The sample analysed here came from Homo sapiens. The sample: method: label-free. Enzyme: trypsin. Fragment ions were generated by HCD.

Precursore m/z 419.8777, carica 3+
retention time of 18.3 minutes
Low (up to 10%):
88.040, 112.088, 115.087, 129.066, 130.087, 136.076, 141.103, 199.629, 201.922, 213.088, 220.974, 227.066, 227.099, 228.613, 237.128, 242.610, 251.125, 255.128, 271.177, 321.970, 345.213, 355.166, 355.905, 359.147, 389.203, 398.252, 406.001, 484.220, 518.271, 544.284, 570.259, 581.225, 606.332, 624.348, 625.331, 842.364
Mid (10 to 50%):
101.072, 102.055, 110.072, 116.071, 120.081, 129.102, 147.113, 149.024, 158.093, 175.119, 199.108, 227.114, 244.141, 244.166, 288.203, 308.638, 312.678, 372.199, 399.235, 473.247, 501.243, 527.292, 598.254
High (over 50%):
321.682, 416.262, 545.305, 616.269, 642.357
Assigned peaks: 616.27: b5 | 642.36: y5 | 416.26: y3 | 321.68: y5²⁺ | 545.31: y4 | 175.12: y1 | 501.24: b4 | 288.20: y2 | 244.14: b2 | 102.06: Imm-E | 312.68: y5-H2O²⁺ | 372.20: b3 | 527.29: y4-H2O | 227.11: b2-NH3 | 308.64: b5²⁺ | 101.07: Imm-Q | 598.25: b5-H2O | 158.09: y1-NH3 | 399.24: y3-NH3 | 473.25: a4 | 88.04: Imm-D | 625.33: y5-NH3 | 242.61: b4-NH3²⁺ | 251.13: b4²⁺ | 484.22: b4-NH3 | 271.18: y2-NH3 | 112.09: Imm-R-NH3 | 398.25: y3-H2O | 213.09: internal-DP | 624.35: y5-H2O | 842.36: b7
Peptide: SRQEDPEQLR
Confidence: 0.90
Mass error: +0.3 ppm
Intensity explained: 73%
Backbone bonds with an ion: 8 of 9